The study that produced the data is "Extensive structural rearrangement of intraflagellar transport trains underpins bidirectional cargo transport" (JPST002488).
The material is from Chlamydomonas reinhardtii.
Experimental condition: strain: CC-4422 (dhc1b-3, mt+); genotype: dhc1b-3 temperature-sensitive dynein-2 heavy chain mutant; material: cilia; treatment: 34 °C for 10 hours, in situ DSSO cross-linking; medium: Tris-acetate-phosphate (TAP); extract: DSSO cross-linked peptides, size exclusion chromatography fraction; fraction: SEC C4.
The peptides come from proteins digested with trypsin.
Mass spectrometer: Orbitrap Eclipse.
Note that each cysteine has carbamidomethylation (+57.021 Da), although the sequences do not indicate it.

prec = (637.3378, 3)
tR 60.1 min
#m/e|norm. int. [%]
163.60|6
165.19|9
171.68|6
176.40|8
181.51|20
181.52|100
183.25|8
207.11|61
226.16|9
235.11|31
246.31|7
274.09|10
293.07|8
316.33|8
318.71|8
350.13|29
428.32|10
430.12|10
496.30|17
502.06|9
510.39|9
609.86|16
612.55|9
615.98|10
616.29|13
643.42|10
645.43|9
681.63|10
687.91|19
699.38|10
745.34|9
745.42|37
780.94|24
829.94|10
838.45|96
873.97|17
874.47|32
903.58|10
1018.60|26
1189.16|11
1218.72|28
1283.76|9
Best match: YADADGVSLDFKQVILR
Reliability: 0.99
PTMs: none; Theoretical neutral mass: 1908.9945 Da; Precursor mass error: -1.5 ppm; Intensity explained: 54%; Backbone bonds with an ion: 8 of 16; Protein: Uncharacterized protein (CHLRE_01g001100v5, A0A2K3E4N7); Protein positions: 105-121
Ions assigned: 207.11 a2 | 235.11 b2 | 350.13 b3 | 609.86 y10++ | 687.91 y12++ | 745.42 y13++ | 780.94 y14++ | 829.94 y15-NH3++ | 838.45 y15++ | 873.97 y16++ | 874.47 y16++ iso1 | 903.58 y7 | 1018.60 y8 | 1218.72 y10